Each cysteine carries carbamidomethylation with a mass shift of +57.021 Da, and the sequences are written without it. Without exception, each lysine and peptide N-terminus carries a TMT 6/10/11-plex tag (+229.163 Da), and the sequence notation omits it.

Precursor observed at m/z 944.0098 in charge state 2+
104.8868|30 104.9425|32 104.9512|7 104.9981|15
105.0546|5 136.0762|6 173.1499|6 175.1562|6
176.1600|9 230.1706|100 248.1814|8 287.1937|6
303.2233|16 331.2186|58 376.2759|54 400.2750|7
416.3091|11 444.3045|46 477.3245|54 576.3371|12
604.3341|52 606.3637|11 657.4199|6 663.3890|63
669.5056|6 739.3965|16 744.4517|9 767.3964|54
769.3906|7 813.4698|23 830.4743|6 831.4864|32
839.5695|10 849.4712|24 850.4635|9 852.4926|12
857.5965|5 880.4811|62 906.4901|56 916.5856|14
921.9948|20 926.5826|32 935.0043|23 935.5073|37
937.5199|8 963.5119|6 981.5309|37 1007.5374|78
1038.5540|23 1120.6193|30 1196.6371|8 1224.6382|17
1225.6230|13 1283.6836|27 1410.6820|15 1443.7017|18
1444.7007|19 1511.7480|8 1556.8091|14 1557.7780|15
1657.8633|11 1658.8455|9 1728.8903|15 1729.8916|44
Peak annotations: y1 +K 376.2759, y2 +T 477.3245, y3 +E 606.3637, y4 +G 663.3890, y5 +W 849.4712, y6 +G 906.4901, y7 +T 1007.5374, y8 +I 1120.6193, y9 +Y 1283.6836, y10 +C 1443.7017, y11 +L 1556.8091, b1 +T 331.2186, b2 +L 444.3045, b3 +C 604.3341, b4 +Y 767.3964, b5 +I 880.4811, b6 +T 981.5309, b7 +G 1038.5540, b8 +W 1224.6382, b10 +GE 1410.6820, b11 +T 1511.7480, b6-H2O 963.5119, a1 303.2233, a2 416.3091, a3 576.3371, a5 852.4926, a8 1196.6371, prec-H2O(2+) 935.0043, prec-NH3(2+) 935.5073, immonium Y 136.0762, tag ion 230.1706, y10 13C 1444.7007
Proposed sequence: TLCYITGWGETK
Estimated confidence: very high
Modified residues: only the fixed ones
Formula: C80[13C]8H137N17[15N]2O24S
Theoretical neutral mass: 1886.0014 Da
Explained intensity: 70%
Taxon: Rattus norvegicus
Precursor neutral mass: 1886.005 Da
Residues the ladder does not order: none

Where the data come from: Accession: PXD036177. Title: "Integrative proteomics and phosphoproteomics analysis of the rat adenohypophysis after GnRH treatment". Derived from Rattus norvegicus. Sample details: material: adenohypophysis; multiplexed conditions: negative control and GnRH (gonadorelin) treated. Digestion of the proteins employed trypsin. Acquisition: HCD on Q Exactive HF.